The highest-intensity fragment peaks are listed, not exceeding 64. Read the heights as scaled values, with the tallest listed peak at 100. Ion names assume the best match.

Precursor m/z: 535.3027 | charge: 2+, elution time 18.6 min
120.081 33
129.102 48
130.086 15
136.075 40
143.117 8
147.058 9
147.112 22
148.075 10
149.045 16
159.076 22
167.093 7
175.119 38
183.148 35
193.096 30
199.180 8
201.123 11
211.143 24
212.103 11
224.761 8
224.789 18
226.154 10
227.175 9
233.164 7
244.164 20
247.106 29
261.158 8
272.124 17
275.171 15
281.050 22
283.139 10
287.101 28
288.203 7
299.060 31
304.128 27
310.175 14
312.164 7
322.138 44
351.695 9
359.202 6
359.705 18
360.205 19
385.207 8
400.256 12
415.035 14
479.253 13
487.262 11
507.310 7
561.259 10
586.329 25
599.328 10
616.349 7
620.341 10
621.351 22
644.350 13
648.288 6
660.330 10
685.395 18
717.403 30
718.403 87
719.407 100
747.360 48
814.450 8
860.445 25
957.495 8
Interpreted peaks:
a2: 129.102
y1: 175.119
y6: 586.329
y7: 685.395
b3: 272.124
y5: 487.262
b4: 385.207
y3-NH3: 312.164
Matches:
* GVDIVVGTPGR - 75%
* anything else - 25%
Precursor neutral mass: 1068.591 Da

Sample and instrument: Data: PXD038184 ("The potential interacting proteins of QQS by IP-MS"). Origin (species): Arabidopsis thaliana. Experimental condition: material: anthers; time: flower stage 12-15; extract: immunoprecipitate. Protein digestion was performed with trypsin. Note that the data were acquired on LTQ with HCD fragmentation.